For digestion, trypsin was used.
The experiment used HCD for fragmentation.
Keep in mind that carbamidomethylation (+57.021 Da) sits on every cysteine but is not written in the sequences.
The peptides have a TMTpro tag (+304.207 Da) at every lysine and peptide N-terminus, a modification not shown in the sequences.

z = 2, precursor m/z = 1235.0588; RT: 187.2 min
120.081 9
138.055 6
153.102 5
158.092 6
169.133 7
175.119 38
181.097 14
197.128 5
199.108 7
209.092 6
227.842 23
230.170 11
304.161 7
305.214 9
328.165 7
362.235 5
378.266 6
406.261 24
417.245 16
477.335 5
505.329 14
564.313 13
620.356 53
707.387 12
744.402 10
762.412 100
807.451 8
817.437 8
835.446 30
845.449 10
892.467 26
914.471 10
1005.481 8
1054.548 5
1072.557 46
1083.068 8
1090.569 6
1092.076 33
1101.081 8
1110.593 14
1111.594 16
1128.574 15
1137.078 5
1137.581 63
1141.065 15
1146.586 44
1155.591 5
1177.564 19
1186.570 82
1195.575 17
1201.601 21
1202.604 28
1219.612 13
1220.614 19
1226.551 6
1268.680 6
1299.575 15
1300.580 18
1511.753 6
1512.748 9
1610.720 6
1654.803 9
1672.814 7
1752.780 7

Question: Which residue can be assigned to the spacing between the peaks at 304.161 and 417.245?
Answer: A residue mass of 113.084, that of leucine or isoleucine (L/I), matches the observed gap of 113.084.

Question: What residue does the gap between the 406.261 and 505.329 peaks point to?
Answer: That is a gap of 99.068, so it matches valine (V) (residue mass 99.068).

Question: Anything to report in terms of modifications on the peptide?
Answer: Yes, the peptide is modified: phosphorylation on T8 and phosphorylation on T12.

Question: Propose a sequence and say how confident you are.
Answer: TVDSQGPT(ph)PVCT(ph)PTFLER, 0.98

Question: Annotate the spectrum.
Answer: 120.08 = F immonium, 158.09 = y1-NH3+, 169.13 = internal-PV-CO, 175.12 = y1+, 181.10 = internal-PT-H2O, 197.13 = internal-PV, 199.11 = internal-PT, 304.16 = y2+, 305.21 = cleaved tag, 378.27 = a1+, 406.26 = b1+, 417.25 = y3+, 477.34 = a2+, 505.33 = b2+, 564.31 = y4+, 620.36 = b3+, 707.39 = b4+, 744.40 = y6-H2O+, 762.41 = y6+, 807.45 = a5+, 817.44 = b5-H2O+, 835.45 = b5+, 845.45 = y7-H3PO4+, 892.47 = b6+, 1005.48 = y8-H3PO4+, 1072.56 = b8-H3PO4+, 1201.60 = y10-H3PO4+, 1202.60 = y10-H3PO4+ isotope, 1226.55 = p-NH3++, 1268.68 = b10-H3PO4+, 1299.58 = y10+, 1300.58 = y10+ isotope

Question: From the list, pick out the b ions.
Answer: b1, b2, b3, b4, b5 and b6.